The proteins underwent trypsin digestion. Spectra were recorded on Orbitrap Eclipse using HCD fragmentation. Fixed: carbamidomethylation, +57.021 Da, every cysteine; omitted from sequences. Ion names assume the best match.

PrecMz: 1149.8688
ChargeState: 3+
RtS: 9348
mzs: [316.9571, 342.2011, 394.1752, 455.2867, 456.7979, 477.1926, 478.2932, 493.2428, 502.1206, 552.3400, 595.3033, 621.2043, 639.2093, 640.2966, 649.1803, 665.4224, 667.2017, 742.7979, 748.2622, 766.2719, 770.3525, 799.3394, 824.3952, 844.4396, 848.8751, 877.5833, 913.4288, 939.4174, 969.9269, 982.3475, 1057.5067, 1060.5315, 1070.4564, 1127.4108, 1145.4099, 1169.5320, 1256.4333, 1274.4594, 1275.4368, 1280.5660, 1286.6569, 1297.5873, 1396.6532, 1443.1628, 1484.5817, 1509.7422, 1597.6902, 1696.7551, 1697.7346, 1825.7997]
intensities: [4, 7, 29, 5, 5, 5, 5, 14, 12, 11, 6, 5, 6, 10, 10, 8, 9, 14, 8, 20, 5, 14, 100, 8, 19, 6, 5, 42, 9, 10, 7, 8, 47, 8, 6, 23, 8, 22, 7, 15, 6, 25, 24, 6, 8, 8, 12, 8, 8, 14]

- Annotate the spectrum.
  394.1752 [y3]; 493.2428 [y4]; 824.3952 [y7]; 939.4174 [y8]; 1070.4564 [y9]; 1169.5320 [y10]; 1297.5873 [y11]; 1396.6532 [y12]; 1509.7422 [y13]; 667.2017 [b5]; 766.2719 [b6]; 982.3475 [b8]; 1145.4099 [b9]; 1274.4594 [b10]; 1484.5817 [b12]; 1597.6902 [b13]; 1696.7551 [b14]; 1825.7997 [b15]; 1280.5660 [y11-NH3]; 640.2966 [y11-H2O++]; 502.1206 [b4-H2O]; 748.2622 [b6-H2O]; 1127.4108 [b9-H2O]; 1256.4333 [b10-H2O]; 639.2093 [a5]; 342.2011 [int(LVE)]; 455.2867 [int(LLVE)]; 552.3400 [int(PLLVE)]; 665.4224 [int(PLLVEI)]

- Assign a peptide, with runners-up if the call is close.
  {"ECDDFVSEYEPLLVEILVQVMDPSFVCSK": "99%"}

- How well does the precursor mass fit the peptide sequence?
  Referenced to the computed m/z of 1149.8730, the error is -3.7 ppm.

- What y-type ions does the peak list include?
  y3, y4, y7, y8, y9, y10, y11, y12 and y13.